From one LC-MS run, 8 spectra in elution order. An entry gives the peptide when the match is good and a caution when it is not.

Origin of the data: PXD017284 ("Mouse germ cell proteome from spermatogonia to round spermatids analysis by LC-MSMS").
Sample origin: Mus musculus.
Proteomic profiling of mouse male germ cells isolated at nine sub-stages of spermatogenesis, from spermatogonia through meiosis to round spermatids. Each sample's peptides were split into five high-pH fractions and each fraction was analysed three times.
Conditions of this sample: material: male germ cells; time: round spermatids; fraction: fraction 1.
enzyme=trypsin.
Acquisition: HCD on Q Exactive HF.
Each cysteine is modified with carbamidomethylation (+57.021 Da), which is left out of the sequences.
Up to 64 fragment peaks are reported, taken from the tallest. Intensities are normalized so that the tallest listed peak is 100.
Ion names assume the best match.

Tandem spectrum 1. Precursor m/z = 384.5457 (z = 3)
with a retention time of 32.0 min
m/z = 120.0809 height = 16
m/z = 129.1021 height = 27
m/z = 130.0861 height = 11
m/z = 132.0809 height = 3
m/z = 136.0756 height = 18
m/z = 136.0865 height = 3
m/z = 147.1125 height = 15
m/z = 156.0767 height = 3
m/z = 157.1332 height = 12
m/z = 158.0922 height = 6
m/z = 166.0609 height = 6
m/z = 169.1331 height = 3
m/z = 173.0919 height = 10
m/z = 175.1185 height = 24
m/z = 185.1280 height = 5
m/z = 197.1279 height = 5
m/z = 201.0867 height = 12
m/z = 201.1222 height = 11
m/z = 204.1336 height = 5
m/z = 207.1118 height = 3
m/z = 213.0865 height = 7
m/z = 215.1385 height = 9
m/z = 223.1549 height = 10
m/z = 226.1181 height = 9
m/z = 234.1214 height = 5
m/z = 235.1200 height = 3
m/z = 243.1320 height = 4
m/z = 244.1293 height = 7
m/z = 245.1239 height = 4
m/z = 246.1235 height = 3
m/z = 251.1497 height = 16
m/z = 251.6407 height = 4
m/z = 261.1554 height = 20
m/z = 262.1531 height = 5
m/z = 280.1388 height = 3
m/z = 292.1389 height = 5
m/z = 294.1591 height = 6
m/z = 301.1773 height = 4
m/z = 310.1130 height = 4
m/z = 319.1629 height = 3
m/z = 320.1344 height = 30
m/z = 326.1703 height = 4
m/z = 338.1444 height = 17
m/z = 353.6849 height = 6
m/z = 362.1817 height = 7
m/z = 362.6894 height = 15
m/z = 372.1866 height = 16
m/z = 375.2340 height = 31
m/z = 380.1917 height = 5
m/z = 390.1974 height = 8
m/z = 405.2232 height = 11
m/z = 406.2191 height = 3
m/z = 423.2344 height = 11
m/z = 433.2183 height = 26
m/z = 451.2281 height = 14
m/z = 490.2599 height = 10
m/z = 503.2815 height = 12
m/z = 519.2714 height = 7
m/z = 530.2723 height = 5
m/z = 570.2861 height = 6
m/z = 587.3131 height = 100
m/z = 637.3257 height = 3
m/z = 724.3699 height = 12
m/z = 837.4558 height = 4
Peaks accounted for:
175.1185 y1 +R
262.1531 y2 +S
375.2340 y3 +I
490.2599 y4 +D
587.3131 y5 +P
294.1591 y5^2
724.3699 y6 +H
362.6894 y6^2
837.4558 y7 +L
519.2714 y9^2 +AE
185.1280 b2 +LA
158.0922 y1-17
245.1239 y2-17
570.2861 y5-17
353.6849 y6-18^2
157.1332 a2
326.1703 internal-PDI
362.1817 internal-ELH-18
380.1917 internal-ELH
451.2281 internal-AELH
Candidate peptides:
#1 LAELHPDISR as its M+1 isotope, near certain, 99%
Cleavages seen: 9 of 9; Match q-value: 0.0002; Protein match: RNA-binding protein 44 (Rbm44, Q3V089); Position in protein: 964-973

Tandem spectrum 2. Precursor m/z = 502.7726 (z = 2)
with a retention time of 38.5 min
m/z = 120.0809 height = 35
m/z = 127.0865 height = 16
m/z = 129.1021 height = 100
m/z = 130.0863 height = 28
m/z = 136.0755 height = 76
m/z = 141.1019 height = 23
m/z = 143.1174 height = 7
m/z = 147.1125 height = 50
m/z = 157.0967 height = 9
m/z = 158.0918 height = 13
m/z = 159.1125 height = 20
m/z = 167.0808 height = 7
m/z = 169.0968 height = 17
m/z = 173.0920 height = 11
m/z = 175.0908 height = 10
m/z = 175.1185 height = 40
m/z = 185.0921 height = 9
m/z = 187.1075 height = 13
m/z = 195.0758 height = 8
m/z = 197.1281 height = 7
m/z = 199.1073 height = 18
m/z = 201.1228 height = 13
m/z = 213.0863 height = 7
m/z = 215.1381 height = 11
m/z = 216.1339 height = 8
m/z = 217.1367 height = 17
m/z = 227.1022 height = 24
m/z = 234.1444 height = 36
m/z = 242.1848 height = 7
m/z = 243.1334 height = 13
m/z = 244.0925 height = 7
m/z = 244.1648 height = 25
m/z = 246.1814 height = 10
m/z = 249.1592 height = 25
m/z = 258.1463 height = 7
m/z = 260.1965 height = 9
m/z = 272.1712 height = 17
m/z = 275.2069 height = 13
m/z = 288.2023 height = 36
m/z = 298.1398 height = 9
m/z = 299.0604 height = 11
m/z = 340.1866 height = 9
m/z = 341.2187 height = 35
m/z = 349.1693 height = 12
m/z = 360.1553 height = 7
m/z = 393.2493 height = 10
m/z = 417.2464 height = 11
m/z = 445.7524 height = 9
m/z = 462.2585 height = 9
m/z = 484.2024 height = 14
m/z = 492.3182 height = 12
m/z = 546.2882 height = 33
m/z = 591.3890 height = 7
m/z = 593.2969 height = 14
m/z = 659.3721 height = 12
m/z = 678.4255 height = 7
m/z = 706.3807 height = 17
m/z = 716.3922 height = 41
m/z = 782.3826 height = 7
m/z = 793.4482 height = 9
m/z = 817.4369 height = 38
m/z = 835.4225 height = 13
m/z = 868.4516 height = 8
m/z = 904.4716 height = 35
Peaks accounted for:
175.1185 y1 +R
288.2023 y2 +L
417.2464 y3 +E
546.2882 y4 +E
659.3721 y5 +L
716.3922 y6 +G
817.4369 y7 +T
904.4716 y8 +S
187.1075 b2 +VS
158.0918 y1-17
169.0968 b2-18
159.1125 a2
Candidate peptides:
#1 VSTGLEELR as its M+1 isotope, near certain, 99%
Cleavages seen: 8 of 8; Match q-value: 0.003; Protein match: Testis-specific serine kinase substrate (Tsks, O54887); Position in protein: 316-324

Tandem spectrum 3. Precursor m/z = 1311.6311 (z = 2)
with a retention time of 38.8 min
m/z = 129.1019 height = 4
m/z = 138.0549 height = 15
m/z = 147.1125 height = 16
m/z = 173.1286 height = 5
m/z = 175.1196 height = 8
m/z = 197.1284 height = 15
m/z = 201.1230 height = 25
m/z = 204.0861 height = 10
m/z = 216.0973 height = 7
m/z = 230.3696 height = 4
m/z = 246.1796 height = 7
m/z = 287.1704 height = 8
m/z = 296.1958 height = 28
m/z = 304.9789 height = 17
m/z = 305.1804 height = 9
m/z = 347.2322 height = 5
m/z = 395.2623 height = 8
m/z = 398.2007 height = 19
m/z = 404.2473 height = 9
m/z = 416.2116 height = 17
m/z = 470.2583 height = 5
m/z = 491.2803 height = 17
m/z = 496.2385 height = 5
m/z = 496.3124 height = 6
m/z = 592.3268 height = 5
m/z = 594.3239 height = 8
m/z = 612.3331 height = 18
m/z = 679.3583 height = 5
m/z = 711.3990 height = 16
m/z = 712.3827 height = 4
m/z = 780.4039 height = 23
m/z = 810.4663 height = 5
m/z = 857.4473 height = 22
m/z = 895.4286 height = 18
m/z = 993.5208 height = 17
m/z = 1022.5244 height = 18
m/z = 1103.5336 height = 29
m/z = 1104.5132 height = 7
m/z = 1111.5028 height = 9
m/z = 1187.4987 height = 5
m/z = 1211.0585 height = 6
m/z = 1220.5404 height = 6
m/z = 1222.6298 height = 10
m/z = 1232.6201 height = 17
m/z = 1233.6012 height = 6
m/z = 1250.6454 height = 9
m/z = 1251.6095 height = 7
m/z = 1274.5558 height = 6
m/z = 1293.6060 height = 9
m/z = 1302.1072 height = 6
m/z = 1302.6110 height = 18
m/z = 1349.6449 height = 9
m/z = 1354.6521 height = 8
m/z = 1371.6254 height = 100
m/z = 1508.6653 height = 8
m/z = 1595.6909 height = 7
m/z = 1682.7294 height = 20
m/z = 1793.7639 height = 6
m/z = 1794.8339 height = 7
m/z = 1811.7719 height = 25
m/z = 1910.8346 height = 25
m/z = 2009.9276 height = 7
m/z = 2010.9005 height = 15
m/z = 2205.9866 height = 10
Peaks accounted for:
147.1125 y1 +K
246.1796 y2 +V
347.2322 y3 +T
404.2473 y4 +G
491.2803 y5 +S
592.3268 y6 +T
679.3583 y7 +S
780.4039 y8 +T
895.4286 y9 +D
1111.5028 y11 +TD
1274.5558 y12 +Y
1371.6254 y13 +P
1508.6653 y14 +H
1595.6909 y15 +S
1682.7294 y16 +S
1811.7719 y17 +E
1910.8346 y18 +V
2009.9276 y19 +V
1103.5336 y21^2 +PV
1211.0585 y23^2 +SQ
201.1230 b2 +LS
416.2116 b4 +SQ
612.3331 b6 +PV
711.3990 b7 +V
810.4663 b8 +V
1250.6454 b12
129.1019 y1-18
1793.7639 y17-18
398.2007 b4-18
496.2385 b5-17
594.3239 b6-18
1232.6201 b12-18
1233.6012 b12-17
173.1286 a2
1222.6298 a12
1302.1072 precursor-18^2
1302.6110 precursor-17^2
197.1284 internal-PV
216.0973 internal-SQ
296.1958 internal-PVV
395.2623 internal-PVVV
Candidate peptides:
#1 LSSQPVVVESSHPYTDDTSTSGTVK as its M+1 isotope, near certain, 99%
Cleavages seen: 20 of 24; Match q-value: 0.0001

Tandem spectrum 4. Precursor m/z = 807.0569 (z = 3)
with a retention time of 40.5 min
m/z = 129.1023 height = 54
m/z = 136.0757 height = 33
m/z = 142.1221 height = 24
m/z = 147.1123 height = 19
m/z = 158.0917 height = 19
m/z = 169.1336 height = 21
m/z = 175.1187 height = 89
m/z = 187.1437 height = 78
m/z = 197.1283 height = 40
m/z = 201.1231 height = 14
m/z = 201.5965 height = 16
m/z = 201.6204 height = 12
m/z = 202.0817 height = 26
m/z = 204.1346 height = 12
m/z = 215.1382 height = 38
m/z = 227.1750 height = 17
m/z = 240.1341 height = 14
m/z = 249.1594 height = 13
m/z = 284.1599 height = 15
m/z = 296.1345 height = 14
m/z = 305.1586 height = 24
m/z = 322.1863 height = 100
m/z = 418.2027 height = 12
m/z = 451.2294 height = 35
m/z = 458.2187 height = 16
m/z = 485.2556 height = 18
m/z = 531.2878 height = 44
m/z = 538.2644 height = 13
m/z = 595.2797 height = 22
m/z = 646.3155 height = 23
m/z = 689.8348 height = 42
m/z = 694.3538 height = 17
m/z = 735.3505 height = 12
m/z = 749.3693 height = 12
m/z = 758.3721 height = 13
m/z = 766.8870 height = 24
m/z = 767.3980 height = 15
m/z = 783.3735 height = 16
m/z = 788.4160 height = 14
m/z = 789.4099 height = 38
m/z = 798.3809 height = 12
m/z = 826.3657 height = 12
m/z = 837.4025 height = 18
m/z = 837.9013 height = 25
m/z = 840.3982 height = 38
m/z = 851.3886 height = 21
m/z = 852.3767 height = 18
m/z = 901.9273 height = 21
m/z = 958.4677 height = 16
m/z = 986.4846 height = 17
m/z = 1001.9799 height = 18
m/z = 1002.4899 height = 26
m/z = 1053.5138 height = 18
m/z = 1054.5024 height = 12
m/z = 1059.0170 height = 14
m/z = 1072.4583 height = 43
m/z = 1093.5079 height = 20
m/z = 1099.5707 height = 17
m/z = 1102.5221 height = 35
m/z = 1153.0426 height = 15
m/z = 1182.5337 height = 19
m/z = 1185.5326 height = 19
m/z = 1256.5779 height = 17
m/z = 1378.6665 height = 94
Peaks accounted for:
175.1187 y1 +R
418.2027 y4 +GGE
531.2878 y5 +L
646.3155 y6 +D
783.3735 y7 +H
840.3982 y8 +G
1053.5138 y10 +NV
1182.5337 y11 +E
1378.6665 y13 +PV
689.8348 y13^2
758.3721 y14^2 +H
837.4025 y16^2 +TG
901.9273 y17^2 +E
958.4677 y18^2 +L
1001.9799 y19^2 +S
1059.0170 y20^2 +N
1102.5221 y21^2 +S
735.3505 y21^3
1153.0426 y22^2 +T
215.1382 b2 +IT
158.0917 y1-17
749.3693 y14-18^2
1093.5079 y21-18^2
197.1283 b2-18
284.1599 b3-18
187.1437 a2
201.1231 internal-SL
202.0817 internal-SN
296.1345 internal-TGH
837.9013 y16^2 13C
1002.4899 y19^2 13C
Candidate peptides:
#1 ITSNSLETGHPVENVGHDLGGER as its M+1 isotope, near certain, 99%
Cleavages seen: 17 of 22; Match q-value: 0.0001; Protein match: Zinc finger protein 318 (Znf318, Q99PP2); Position in protein: 2052-2074

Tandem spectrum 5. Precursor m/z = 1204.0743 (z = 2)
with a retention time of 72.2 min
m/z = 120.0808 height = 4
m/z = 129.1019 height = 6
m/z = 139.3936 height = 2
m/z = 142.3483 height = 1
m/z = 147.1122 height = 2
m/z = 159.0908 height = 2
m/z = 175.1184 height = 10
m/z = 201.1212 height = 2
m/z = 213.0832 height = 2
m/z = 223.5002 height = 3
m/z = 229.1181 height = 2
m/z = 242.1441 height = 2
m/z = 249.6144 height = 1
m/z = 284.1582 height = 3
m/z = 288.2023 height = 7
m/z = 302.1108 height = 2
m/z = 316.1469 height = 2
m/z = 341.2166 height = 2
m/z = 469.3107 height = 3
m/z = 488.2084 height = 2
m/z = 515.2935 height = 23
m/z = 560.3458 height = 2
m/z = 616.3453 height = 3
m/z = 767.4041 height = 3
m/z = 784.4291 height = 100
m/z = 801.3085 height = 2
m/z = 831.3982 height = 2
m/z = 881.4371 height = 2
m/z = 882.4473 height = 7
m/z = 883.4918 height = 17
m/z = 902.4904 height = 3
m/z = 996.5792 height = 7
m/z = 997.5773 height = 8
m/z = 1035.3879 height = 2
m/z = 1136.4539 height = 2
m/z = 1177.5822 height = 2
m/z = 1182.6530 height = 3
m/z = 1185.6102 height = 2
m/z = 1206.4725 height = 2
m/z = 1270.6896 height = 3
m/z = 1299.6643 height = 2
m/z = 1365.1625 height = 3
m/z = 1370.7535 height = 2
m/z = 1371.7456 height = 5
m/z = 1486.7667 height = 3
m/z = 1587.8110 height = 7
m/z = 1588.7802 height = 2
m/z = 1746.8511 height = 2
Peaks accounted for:
175.1184 y1 +R
515.2935 y5
616.3453 y6 +T
784.4291 y8 +PA
883.4918 y9 +V
996.5792 y10 +L
1182.6530 y11 +W
1370.7535 y13 +TS
1136.4539 b11
767.4041 y8-17
284.1582 b3-18
201.1212 internal-SL
229.1181 internal-LD
316.1469 internal-SLD
159.0908 W immonium
997.5773 y10 13C
1371.7456 y13 13C
Candidate peptides:
#1 TSLDEDSATDTSWLVPATPGVSR as its M+2 isotope, very likely, 90%
Cleavages seen: 9 of 22; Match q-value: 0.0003; Protein match: Structure-specific endonuclease subunit SLX4 (Slx4, Q6P1D7); Position in protein: 1045-1067

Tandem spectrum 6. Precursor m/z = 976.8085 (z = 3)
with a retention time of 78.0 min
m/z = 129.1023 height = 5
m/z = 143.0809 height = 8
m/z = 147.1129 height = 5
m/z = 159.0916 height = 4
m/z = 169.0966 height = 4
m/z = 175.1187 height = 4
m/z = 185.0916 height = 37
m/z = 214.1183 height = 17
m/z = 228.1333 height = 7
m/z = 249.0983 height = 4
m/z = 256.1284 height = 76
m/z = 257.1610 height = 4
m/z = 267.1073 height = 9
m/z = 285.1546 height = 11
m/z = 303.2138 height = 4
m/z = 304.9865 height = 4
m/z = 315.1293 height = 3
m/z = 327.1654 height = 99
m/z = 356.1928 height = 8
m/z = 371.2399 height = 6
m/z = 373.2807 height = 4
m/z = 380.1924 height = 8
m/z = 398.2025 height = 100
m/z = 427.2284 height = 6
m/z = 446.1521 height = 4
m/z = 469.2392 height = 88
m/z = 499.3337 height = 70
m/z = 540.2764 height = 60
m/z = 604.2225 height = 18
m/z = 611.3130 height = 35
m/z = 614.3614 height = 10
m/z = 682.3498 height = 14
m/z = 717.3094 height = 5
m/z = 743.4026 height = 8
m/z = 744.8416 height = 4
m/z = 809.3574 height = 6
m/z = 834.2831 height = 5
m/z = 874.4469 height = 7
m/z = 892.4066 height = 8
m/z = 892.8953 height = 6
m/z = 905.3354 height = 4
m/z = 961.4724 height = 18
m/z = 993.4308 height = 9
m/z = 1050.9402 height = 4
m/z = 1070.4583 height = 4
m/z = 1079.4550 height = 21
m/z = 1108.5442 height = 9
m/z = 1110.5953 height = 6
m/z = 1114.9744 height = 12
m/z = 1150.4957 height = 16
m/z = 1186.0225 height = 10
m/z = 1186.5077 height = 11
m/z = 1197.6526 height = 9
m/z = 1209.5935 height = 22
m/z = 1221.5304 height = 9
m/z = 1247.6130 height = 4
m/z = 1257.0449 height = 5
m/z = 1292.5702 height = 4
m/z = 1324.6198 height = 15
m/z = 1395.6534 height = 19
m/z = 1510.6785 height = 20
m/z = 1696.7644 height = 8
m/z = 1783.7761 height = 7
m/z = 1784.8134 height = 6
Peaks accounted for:
147.1129 y1 +K
1110.5953 y10
1197.6526 y11 +S
267.1073 b2 +EH
380.1924 b3 +L
744.8416 b13^2
809.3574 b14^2 +E
129.1023 y1-18
249.0983 b2-18
Candidate peptides:
#1 EHLPQHSVSSQEEEISSSIDSLFITK as its M+1 isotope, toss-up, 60%

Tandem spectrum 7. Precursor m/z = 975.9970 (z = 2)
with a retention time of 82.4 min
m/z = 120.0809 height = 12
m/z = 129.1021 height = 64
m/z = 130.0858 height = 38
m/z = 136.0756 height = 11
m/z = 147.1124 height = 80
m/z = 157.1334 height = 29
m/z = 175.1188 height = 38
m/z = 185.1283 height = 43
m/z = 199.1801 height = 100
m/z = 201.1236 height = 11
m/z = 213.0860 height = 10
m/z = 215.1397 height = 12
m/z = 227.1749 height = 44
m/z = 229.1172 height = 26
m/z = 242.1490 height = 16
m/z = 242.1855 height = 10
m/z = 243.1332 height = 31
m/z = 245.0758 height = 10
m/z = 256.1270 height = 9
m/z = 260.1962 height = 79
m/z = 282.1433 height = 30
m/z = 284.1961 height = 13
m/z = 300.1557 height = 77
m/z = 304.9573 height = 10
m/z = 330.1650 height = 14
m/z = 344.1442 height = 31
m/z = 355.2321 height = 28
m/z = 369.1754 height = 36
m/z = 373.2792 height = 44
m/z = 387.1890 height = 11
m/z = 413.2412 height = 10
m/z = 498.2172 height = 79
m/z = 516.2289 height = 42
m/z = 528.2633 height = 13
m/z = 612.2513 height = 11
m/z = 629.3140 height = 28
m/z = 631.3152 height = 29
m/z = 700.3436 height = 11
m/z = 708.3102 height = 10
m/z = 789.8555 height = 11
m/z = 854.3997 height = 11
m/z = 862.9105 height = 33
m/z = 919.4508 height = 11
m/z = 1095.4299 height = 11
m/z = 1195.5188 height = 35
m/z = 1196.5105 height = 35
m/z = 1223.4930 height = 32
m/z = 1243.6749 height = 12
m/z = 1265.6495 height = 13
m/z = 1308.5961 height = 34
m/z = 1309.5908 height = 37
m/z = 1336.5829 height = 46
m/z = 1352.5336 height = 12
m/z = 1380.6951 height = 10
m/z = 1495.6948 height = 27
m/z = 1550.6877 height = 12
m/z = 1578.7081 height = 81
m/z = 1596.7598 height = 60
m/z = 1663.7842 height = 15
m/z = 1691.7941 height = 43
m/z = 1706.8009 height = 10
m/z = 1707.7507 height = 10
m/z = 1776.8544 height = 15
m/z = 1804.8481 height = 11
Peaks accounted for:
147.1124 y1 +K
260.1962 y2 +L
373.2792 y3 +L
1243.6749 y11
1495.6948 y13 +DD(+21.98)
1596.7598 y14 +T
862.9105 y15^2 +Q
919.4508 y16^2 +L
227.1749 b2 +LL
355.2321 b3 +Q
708.3102 b6 +TDD(+21.98)
1223.4930 b11
1336.5829 b12 +L
1578.7081 b14 +LE
1691.7941 b15 +L
129.1021 y1-18
130.0858 y1-17
242.1855 y2-18
1706.8009 y15-18
854.3997 y15-17^2
199.1801 a2
1308.5961 a12
215.1397 internal-LE-28
242.1490 internal-LQ
243.1332 internal-LE
284.1961 internal-GLL
413.2412 internal-GLLE
1309.5908 a12 13C
Candidate peptides:
#1 LLQTDDEEEAGLLELLK with a sodium ion in place of a proton (+21.982 Da) (unlocalised), very likely, 90%
Protein match: Exportin-2 (Cse1l, Q9ERK4); Position in protein: 252-268

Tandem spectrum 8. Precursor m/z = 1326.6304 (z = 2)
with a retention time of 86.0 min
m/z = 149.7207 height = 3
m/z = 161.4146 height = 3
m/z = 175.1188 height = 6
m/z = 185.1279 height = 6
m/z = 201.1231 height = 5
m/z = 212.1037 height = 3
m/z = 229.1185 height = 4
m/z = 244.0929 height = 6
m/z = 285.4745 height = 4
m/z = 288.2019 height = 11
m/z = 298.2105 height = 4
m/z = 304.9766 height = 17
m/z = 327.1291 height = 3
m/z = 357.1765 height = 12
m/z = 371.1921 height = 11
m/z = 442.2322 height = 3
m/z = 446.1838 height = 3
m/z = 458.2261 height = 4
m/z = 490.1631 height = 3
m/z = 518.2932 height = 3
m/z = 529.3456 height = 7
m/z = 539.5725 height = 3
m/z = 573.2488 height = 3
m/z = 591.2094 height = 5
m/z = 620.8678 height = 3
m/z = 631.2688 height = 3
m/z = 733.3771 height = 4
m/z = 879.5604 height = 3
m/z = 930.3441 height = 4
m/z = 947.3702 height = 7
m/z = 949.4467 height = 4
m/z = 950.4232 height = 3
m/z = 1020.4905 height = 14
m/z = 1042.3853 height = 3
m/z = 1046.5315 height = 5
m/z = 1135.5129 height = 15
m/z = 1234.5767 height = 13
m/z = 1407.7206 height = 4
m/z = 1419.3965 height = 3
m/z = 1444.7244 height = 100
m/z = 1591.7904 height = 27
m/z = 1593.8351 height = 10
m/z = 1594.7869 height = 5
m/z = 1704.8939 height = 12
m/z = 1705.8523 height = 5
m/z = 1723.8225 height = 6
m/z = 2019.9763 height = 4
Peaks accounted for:
175.1188 y1 +R
288.2019 y2 +L
518.2932 y4 +TE
733.3771 y6 +SQ
949.4467 y8 +SE
1020.4905 y9 +A
1135.5129 y10 +D
1234.5767 y11 +V
1444.7244 y13 +PI
1591.7904 y14 +F
1704.8939 y15 +L
229.1185 b2 +DL
357.1765 b3 +Q
458.2261 b4 +T
573.2488 b5 +D
947.3702 b8 +MNE
930.3441 b8-17
201.1231 a2
244.0929 internal-NE
446.1838 internal-ESQT
Candidate peptides:
#1 DLQTDMNELFPIVDASESQTELR as its M+1 isotope, near certain, 99%
Cleavages seen: 15 of 22; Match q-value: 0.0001; Protein match: Sterile alpha motif domain-containing protein 15 (Samd15, F6XZJ7); Position in protein: 428-450